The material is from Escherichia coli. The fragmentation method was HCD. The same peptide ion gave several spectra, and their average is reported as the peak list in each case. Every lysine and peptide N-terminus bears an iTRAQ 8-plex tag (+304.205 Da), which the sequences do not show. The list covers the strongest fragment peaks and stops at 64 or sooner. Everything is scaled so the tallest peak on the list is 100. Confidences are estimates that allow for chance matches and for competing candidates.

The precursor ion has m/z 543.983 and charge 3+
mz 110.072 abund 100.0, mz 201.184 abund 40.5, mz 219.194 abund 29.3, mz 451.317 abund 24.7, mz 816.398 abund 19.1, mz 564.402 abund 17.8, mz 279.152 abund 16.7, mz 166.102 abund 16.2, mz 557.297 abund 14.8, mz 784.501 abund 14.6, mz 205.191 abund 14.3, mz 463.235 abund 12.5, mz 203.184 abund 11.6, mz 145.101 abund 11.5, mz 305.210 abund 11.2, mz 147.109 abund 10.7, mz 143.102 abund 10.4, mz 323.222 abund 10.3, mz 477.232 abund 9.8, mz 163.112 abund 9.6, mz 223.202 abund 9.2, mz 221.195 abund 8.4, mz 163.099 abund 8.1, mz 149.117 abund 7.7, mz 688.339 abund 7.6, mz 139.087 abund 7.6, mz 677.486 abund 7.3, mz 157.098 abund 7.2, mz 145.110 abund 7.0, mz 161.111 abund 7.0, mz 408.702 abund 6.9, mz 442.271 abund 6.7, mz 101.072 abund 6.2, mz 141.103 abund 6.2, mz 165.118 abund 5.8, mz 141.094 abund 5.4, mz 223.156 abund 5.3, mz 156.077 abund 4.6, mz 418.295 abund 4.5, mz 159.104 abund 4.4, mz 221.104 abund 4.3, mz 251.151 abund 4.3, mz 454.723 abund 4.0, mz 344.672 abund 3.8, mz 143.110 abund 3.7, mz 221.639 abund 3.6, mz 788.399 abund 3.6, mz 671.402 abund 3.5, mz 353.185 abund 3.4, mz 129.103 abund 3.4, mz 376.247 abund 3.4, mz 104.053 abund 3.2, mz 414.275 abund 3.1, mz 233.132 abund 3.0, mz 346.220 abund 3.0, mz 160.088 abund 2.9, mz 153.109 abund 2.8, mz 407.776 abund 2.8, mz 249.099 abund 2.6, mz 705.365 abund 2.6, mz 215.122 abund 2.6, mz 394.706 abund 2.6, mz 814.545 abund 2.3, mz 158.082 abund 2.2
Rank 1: HDMQHLLK, almost certain, 99%
PTMs: only the fixed ones; Formula: C58[13C]14H120N20[15N]2O18S; Matched intensity: 46%; Cleavages seen: 7 of 7; Order taken from the database: none
Marked peaks: 101.072 -> imm. Q, 104.053 -> imm. M, 110.072 -> imm. H, 221.639 -> b1²⁺, 223.156 -> int HL-CO, 251.151 -> int HL, 279.152 -> b2²⁺, 305.210 -> cleaved tag, 344.672 -> b3²⁺, 407.776 -> y4²⁺, 408.702 -> b4²⁺, 414.275 -> a1, 442.271 -> b1, 451.317 -> y1, 477.232 -> b5²⁺, 557.297 -> b2, 564.402 -> y2, 677.486 -> y3, 688.339 -> b3, 788.399 -> a4, 814.545 -> y4, 816.398 -> b4